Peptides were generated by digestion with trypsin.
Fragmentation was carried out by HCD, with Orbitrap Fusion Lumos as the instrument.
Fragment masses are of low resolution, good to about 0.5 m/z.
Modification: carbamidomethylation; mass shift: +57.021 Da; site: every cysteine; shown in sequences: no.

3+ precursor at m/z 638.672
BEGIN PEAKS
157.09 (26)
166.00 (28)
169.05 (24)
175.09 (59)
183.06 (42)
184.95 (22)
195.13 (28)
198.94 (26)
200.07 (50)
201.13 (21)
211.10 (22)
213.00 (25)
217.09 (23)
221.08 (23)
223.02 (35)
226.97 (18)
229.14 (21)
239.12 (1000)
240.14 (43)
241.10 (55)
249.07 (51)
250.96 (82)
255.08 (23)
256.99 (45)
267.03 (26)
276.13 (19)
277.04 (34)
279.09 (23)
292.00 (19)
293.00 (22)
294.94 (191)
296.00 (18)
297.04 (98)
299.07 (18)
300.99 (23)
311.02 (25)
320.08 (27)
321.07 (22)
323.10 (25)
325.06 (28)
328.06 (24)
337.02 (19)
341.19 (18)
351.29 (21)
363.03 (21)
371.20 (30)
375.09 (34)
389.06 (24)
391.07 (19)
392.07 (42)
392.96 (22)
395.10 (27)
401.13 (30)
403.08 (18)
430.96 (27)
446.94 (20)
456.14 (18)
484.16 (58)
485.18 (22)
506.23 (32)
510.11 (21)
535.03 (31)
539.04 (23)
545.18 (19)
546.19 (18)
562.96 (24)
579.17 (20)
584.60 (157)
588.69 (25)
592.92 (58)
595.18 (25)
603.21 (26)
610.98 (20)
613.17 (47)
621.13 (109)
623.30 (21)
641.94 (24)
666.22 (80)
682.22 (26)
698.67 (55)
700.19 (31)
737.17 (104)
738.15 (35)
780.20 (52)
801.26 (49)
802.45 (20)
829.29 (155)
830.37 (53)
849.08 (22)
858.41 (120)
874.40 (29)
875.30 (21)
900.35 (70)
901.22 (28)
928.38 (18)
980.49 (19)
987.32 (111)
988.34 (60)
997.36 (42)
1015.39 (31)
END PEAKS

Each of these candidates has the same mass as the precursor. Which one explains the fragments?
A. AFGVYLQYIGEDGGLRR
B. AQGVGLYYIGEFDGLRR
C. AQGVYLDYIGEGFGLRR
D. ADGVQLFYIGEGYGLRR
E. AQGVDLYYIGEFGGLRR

C, which is AQGVYLDYIGEGFGLRR. Looking at matched b and y ions, we get 8 for A, 11 for B, 13 for C, 6 for D and 11 for E.

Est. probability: 0.99
Annotation: y1 = 175.09, b2 = 200.07, a3 = 229.14, b3-H2O = 239.12, y10++ = 584.60, y14++ = 829.29, y15++ = 858.41